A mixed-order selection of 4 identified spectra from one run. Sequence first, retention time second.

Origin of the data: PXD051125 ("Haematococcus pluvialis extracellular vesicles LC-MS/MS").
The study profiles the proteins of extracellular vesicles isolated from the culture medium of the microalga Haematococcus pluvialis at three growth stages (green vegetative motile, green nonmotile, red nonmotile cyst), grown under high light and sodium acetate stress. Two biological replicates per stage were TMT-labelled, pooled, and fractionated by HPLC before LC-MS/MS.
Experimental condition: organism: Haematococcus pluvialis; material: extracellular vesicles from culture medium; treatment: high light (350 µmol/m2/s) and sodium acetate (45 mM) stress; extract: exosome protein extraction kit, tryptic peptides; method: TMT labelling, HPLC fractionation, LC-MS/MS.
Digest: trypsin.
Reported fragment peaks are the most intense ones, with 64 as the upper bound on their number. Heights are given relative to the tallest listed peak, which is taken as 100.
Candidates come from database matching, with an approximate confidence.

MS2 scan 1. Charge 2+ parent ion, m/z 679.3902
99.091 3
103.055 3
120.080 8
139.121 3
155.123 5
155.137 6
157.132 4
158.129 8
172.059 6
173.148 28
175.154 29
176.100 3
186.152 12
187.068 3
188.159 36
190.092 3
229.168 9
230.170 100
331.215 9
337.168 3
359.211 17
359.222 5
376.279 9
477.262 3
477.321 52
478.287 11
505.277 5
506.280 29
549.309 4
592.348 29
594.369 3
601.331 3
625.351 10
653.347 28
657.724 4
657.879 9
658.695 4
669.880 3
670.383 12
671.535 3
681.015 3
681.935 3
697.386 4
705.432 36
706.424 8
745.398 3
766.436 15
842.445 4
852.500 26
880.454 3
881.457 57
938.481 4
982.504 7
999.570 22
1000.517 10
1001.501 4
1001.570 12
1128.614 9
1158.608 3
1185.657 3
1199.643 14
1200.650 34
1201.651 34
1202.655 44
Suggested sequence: [TMT6plex]-EFFLDTK[TMT6plex]
Probability correct: 0.99
Annotated peaks:
ion	m/z
imm. F	120.080
cleaved tag	230.170
a1	331.215
b1	359.211
y1	376.279
y2	477.321
a2	478.287
b2	506.280
y3	592.348
a3	625.351
b3	653.347
prec-H2O++	670.383
y4	705.432
b4	766.436
y5	852.500
b5	881.457
b6	982.504
y6	999.570
RT: 42.4 min

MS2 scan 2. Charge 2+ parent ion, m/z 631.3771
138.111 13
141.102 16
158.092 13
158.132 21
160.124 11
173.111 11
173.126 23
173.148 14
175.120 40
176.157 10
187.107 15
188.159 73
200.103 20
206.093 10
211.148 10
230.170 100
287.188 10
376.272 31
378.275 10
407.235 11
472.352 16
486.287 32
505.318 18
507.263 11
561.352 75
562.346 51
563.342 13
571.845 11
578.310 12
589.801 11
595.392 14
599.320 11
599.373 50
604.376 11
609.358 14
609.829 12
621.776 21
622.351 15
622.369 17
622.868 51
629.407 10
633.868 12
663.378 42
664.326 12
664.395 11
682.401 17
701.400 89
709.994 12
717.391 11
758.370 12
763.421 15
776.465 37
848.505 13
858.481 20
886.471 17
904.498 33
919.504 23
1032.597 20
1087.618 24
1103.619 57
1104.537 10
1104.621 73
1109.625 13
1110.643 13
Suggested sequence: [TMT6plex]-GQALTGEK[TMT6plex]
Probability correct: 0.98
Annotated peaks:
ion	m/z
cleaved tag	230.170
b1	287.188
y1	376.272
b3	486.287
y2	505.318
y3	562.346
b4	599.373
prec-H2O++	622.369
prec-NH3++	622.868
y4	663.378
b5-H2O	682.401
y5	776.465
a7	858.481
b7	886.471
RT: 18.1 min

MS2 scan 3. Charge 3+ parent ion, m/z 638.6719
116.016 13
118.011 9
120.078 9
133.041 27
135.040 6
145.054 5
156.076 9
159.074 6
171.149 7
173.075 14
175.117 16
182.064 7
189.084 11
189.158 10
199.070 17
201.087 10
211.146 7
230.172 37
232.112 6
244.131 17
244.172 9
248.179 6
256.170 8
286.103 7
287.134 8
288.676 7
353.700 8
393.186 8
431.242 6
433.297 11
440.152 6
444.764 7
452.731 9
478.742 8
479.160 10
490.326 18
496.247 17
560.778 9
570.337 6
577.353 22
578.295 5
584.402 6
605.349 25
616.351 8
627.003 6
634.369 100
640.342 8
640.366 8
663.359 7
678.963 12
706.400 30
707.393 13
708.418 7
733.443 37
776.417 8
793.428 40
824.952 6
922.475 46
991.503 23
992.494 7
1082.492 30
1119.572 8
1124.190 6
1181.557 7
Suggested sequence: [TMT6plex]-DLFTSEC[Carbamidomethyl]VVGSGGK[TMT6plex]
Probability correct: 0.99
Annotated peaks:
ion	m/z
imm. F	120.078
imm. C(cam)	133.041
cleaved tag	230.172
int. VGS	244.131
y2	433.297
y3	490.326
y4	577.353
b3	605.349
y5-H2O	616.351
y5	634.369
b4	706.400
y6	733.443
y13-H2O++	776.417
b5	793.428
b6	922.475
b7	1082.492
b8	1181.557
RT: 38.2 min

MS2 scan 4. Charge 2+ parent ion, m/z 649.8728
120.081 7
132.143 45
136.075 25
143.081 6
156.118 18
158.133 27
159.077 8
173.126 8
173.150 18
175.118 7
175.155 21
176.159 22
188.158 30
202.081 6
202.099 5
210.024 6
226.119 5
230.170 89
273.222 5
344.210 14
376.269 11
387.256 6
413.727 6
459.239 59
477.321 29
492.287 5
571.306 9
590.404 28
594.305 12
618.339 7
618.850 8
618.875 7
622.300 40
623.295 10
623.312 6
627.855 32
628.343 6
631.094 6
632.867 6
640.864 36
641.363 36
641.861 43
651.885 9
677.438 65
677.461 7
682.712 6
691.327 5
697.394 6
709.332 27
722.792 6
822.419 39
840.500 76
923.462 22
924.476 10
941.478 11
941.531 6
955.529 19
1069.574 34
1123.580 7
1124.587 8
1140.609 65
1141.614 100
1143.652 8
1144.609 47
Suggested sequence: [TMT6plex]-NDYSLTK[TMT6plex]
Probability correct: 0.99
Annotated peaks:
ion	m/z
imm. Y	136.075
cleaved tag	230.170
b1	344.210
y1	376.269
b2	459.239
y2	477.321
y3	590.404
a3	594.305
b3	622.300
prec-H2O++	640.864
prec-H2O++ iso1	641.363
prec-H2O++ iso2	641.861
y4	677.438
b4-H2O	691.327
b4	709.332
b5	822.419
y5	840.500
b6	923.462
y6	955.529
RT: 23.9 min